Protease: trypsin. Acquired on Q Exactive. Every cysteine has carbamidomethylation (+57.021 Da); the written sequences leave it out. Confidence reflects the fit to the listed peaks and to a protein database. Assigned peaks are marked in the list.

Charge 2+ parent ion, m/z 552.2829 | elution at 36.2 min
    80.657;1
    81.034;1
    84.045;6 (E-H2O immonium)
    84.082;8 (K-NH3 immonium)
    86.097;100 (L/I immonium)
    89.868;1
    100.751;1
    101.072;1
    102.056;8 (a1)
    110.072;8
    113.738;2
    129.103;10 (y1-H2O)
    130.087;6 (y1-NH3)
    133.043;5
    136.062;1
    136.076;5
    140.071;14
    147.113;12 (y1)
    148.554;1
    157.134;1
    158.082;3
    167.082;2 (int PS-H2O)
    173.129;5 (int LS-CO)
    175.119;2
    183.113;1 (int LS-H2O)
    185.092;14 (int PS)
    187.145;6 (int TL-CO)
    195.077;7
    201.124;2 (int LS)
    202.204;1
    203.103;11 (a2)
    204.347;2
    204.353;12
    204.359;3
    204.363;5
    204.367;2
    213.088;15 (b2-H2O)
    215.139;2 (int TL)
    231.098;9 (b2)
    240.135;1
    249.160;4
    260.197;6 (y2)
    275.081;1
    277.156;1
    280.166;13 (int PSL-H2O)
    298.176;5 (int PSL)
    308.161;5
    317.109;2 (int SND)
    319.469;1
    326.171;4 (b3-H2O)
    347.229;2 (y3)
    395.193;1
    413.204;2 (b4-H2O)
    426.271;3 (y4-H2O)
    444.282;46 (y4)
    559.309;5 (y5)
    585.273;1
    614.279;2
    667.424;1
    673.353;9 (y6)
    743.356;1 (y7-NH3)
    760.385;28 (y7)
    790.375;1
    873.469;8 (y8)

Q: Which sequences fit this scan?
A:
* ETLSNDPSLK (confidence 99%)

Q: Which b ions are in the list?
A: b2.